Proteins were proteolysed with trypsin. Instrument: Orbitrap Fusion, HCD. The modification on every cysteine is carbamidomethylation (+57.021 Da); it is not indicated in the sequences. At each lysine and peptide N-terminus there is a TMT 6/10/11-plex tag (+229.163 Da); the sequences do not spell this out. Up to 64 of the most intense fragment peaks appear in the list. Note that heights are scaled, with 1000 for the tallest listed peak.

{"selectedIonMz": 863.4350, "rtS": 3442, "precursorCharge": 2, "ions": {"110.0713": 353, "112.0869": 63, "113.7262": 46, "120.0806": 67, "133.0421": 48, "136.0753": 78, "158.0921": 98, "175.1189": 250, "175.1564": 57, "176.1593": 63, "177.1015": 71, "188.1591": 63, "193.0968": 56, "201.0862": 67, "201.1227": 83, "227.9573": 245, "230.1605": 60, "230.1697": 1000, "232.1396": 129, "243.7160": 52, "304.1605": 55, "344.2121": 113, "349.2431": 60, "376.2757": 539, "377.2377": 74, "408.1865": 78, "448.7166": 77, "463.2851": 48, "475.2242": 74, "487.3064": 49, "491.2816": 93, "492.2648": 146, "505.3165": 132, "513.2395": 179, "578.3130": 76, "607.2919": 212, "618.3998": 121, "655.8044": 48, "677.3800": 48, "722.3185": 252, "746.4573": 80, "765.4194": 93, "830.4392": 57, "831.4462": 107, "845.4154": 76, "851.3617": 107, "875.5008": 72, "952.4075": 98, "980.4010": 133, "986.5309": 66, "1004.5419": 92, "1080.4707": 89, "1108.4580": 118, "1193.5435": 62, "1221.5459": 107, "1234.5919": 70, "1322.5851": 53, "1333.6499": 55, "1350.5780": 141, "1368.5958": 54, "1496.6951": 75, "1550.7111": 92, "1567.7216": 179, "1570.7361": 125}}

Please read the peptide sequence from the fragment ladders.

From precursor m/z 863.4350 and charge 2+, the neutral mass comes to 1724.855 Da.

y ions: C-terminus first, starting mass water plus a proton (19.018):
y1 376.2757: +357.2579 = K(+229.16)
y2 505.3165: +129.0408 = E
y3 618.3998: +113.0833 = L/I
y4 746.4573: +128.0575 = Q
y5 875.5008: +129.0435 = E
y6 1004.5419: +129.0411 = E
y8 1234.5919: +230.0500 = a gap consistent with D + D
MH+ minus the last y ion: 491.27 = a gap (could be D + F, after taking off the terminal +229.16, in either order)

b ladder as read from the N-terminus, with a proton (1.007) as the base:
b1 377.2377: +376.2304 = F with the terminal +229.16
b2 492.2648: +115.0271 = D
b3 607.2919: +115.0271 = D
b4 722.3185: +115.0266 = D
b5 851.3617: +129.0432 = E
b6 980.4010: +129.0393 = E
b7 1108.4580: +128.0570 = Q
b8 1221.5459: +113.0879 = L/I
b9 1350.5780: +129.0321 = E
Step from the final b ion to the whole peptide (MH+ - H2O): 357.27 = K(+229.16)

FDDDEEQLEK matches; calculated mass 1724.851 Da. These steps cannot tell L from I.

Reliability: very strong, 99%
Ions assigned: [(376.28, "y1 +K"), (505.32, "y2 +E"), (618.40, "y3 +L"), (746.46, "y4 +Q"), (875.50, "y5 +E"), (1004.54, "y6 +E"), (1234.59, "y8 +DD"), (377.24, "b1 +F"), (492.26, "b2 +D"), (607.29, "b3 +D"), (722.32, "b4 +D"), (851.36, "b5 +E"), (980.40, "b6 +E"), (1108.46, "b7 +Q"), (1221.55, "b8 +L"), (1350.58, "b9 +E"), (487.31, "y2-H2O"), (986.53, "y6-H2O"), (349.24, "a1"), (952.41, "a6"), (1080.47, "a7"), (1193.54, "a8"), (1322.59, "a9"), (120.08, "imm. F"), (230.17, "intact tag")]